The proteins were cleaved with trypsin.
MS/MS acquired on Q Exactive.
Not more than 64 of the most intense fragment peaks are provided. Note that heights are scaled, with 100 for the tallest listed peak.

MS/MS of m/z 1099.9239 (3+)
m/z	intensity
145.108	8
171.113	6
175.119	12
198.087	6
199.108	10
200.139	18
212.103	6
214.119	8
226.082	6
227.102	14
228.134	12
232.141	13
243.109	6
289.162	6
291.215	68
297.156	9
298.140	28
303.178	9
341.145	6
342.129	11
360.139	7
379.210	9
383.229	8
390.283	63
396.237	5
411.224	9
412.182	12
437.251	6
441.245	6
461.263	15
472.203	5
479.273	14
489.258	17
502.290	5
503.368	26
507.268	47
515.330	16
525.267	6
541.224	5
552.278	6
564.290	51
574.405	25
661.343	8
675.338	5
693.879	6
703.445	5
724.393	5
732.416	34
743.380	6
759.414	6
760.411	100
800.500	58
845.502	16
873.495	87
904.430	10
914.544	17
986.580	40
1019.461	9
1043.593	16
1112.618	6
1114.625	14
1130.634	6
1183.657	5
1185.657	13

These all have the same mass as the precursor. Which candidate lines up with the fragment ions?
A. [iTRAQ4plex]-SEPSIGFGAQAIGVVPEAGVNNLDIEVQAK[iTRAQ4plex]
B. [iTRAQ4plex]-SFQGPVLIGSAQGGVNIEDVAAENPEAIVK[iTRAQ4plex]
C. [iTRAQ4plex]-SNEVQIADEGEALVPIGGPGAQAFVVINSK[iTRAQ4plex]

Candidate B: [iTRAQ4plex]-SFQGPVLIGSAQGGVNIEDVAAENPEAIVK[iTRAQ4plex].

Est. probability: 0.99
Ion assignments:
- 145.108: cleaved tag
- 171.113: int(IG)
- 199.108: int(PE-CO)
- 200.139: int(NI-CO)
- 212.103: int(NP)
- 214.119: int(VN)
- 227.102: int(PE)
- 228.134: int(NI)
- 232.141: b1
- 243.109: int(QGG)
- 291.215: y1
- 298.140: int(PEA)
- 341.145: int(ENP)
- 379.210: b2
- 390.283: y2
- 411.224: int(PEAI)
- 412.182: int(AENP)
- 472.203: int(NIED)
- 479.273: a3
- 489.258: b3-H2O
- 503.368: y3
- 507.268: b3
- 564.290: b4
- 574.405: y4
- 661.343: b5
- 703.445: y5
- 732.416: a6
- 743.380: b6-NH3
- 760.411: b6
- 800.500: y6
- 845.502: a7
- 873.495: b7
- 914.544: y7
- 986.580: b8
- 1043.593: b9
- 1112.618: b10-H2O
- 1114.625: y9
- 1130.634: b10
- 1183.657: b11-H2O
- 1185.657: y10